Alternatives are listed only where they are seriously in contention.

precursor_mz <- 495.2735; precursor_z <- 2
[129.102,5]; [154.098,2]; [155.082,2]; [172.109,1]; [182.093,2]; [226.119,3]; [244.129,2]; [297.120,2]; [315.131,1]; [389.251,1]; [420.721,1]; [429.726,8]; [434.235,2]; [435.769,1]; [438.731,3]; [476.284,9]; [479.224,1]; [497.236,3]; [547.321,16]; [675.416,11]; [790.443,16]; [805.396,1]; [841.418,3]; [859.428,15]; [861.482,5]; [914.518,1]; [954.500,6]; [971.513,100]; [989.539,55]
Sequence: QADKASTRL (99%)
Modified residues: none
Calculated mass: 988.5302 Da
Bond coverage: 7 of 8
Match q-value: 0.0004
From protein: Myosin-9 (MYH9, P35579)
Residues: 1864-1872
Species: Homo sapiens
Fragment annotation:
172.109: a_2
182.093: b_2-18
297.120: b_3-18
315.131: b_3
389.251: y_3
420.721: b_8-18^2
429.726: b_8^2
476.284: y_4
497.236: b_5-17
547.321: y_5
675.416: y_6
790.443: y_7
841.418: b_8-17
861.482: y_8
989.539: prec

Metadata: The sample comes from Homo sapiens. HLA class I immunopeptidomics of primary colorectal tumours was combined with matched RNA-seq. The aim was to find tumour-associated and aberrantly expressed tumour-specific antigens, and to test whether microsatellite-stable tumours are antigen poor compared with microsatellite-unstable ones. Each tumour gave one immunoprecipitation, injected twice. These peptides were analyzed without prior protease digestion. Instrument: Orbitrap Ascend.